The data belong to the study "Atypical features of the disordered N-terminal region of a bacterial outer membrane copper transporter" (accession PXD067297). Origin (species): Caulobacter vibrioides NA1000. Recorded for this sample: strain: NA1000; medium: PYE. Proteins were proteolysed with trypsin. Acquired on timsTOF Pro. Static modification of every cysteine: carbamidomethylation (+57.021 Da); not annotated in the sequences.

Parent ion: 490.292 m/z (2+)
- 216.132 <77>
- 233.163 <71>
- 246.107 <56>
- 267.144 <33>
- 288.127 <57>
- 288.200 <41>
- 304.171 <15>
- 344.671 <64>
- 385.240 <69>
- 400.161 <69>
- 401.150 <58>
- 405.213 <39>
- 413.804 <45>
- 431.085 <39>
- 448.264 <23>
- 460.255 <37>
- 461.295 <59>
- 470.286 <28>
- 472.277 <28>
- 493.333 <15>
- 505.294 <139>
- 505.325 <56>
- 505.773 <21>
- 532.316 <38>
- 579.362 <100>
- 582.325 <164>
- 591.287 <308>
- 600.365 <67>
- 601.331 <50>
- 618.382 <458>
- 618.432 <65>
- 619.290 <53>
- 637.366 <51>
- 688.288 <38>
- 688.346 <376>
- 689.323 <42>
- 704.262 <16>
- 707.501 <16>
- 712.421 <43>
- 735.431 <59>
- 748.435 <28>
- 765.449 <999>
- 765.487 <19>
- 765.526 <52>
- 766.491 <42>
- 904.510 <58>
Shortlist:
  TLFLGTLSK | fairly confident
Mods: none | Chemical formula: C46H78N10O13 | Theoretical neutral mass: 978.5750 Da | Protein's organism: Caulobacter vibrioides | Order taken from the database: T1-L2, T6-K9
Marked peaks: 505.294 [y5], 618.382 [y6], 765.449 [y7], 532.316 [b5], 216.132 [y2-18], 600.365 [y6-18], 748.435 [y7-17]